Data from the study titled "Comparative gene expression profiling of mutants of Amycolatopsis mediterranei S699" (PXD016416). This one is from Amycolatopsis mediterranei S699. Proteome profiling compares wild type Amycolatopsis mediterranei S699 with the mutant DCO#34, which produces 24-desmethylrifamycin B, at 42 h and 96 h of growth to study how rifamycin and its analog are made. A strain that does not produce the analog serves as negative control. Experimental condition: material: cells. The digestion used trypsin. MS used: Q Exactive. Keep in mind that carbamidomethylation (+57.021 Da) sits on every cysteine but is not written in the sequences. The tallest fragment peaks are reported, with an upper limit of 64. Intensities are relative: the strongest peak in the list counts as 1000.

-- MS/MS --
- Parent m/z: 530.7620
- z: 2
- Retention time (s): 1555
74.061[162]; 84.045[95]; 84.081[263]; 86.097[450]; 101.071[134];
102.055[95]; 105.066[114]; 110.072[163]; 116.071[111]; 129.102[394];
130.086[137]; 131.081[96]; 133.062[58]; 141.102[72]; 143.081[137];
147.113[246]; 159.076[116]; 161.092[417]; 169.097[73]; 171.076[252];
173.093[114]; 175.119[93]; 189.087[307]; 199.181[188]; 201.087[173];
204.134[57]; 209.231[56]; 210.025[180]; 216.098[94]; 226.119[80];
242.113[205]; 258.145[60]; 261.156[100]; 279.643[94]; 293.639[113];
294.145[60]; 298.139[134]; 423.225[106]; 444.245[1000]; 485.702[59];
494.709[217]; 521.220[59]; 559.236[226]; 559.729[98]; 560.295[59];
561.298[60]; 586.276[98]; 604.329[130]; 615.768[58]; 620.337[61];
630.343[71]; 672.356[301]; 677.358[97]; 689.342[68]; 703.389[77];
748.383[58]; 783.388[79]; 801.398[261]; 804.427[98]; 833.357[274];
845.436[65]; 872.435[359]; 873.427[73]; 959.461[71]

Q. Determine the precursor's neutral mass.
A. Result 1059.509 Da; calc: (m/z − 1.00728) × 2.

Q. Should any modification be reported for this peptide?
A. No, there is none to report.

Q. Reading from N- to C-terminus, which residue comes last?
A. K (lysine).

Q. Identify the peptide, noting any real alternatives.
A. TSAELDPAEK (confidence 99%)

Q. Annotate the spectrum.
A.
a1	74.061
immonium E-H2O	84.045
immonium K-NH3	84.081
immonium L/I	86.097
immonium E	102.055
y1-H2O	129.102
y1-NH3	130.086
internal SA-CO	131.081
internal PA-CO	141.102
y1	147.113
internal SA	159.076
a2	161.092
internal PA	169.097
b2-H2O	171.076
internal AE-CO	173.093
b2	189.087
internal AE	201.087
b3-H2O	242.113
y2-H2O	258.145
internal PAE	298.139
y4	444.245
y6	672.356
y7-H2O	783.388
y7	801.398
y8	872.435
y9	959.461

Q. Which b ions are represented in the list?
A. b2.

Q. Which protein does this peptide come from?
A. dITP/XTP pyrophosphatase (RAM_39575, A0A9R0P521), residues 170 to 179.

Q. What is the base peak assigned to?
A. The peak at m/z 444.245 is assigned to y4, which represents the last 4 residues (PAEK), charge 1+.